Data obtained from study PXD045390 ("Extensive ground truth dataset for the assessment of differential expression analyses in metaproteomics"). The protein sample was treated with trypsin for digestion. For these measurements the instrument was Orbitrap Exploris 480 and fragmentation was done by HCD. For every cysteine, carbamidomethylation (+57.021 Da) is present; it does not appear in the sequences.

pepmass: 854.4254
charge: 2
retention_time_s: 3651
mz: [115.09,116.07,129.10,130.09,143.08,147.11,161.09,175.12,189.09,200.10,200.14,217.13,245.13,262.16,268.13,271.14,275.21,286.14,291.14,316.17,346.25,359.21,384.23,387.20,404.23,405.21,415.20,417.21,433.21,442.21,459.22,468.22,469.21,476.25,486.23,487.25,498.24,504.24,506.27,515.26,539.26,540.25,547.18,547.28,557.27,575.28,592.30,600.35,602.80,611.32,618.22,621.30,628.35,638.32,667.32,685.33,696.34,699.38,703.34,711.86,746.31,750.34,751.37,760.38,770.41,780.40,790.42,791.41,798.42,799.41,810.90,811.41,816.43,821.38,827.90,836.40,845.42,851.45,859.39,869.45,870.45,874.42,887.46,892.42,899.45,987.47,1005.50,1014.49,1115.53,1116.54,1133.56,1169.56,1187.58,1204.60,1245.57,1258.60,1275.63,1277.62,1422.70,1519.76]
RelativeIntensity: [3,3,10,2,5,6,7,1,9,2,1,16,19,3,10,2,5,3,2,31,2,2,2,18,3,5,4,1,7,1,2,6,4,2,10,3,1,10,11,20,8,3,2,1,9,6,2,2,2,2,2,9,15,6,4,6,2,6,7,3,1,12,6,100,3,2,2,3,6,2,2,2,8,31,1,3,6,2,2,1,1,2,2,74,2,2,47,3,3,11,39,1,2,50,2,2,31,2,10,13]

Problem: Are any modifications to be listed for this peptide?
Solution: Negative.

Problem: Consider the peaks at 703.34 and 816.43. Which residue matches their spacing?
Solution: Taking the difference yields 113.09, in agreement with leucine or isoleucine (L/I), residue mass 113.08.

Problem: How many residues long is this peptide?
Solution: 16 residues in total.

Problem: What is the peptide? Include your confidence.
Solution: STPFAAQIAAEDCAKK (99%)

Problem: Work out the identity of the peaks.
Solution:
760.38,y14++
892.42,y8
1204.60,y11
1005.50,y9
1133.56,y10
821.38,y7
316.17,internal PFA
1275.63,y12
515.26,internal PFAAQ
245.13,internal PF
387.20,internal PFAA
217.13,internal PF-CO
628.35,internal PFAAQI
1519.76,y14
750.34,y6
506.27,y4
1116.54,y10-NH3
1422.70,y13
129.10,y1-H2O
486.23,b5-H2O
268.13,b3-H2O
504.24,b5
621.30,y5
189.09,b2
557.27,b6-H2O
816.43,b8
161.09,a2
703.34,b7
433.21,b4
575.28,b6
845.42,parent-H2O++
798.42,b8-H2O
147.11,y1
685.33,b7-H2O
638.32,y12++
751.37,y14-H2O++
405.21,a4
143.08,internal AA
275.21,y2
415.20,b4-H2O
711.86,y13++
115.09,internal AA-CO
286.14,b3
811.41,y15++ isotope
887.46,b9
130.09,y1-NH3
1187.58,y11-NH3
602.80,y11++
810.90,y15++
271.14,internal AAQ
346.25,y3
476.25,a5
1258.60,y12-NH3
384.23,internal AAQI
200.10,internal AQ
200.14,internal AK
870.45,b9-H2O isotope
547.28,a6
869.45,b9-H2O
417.21,internal TPFA

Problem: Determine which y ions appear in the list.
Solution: y1, y2, y3, y4, y5, y6, y7, y8, y9, y10, y11, y12, y13, y14 and y15.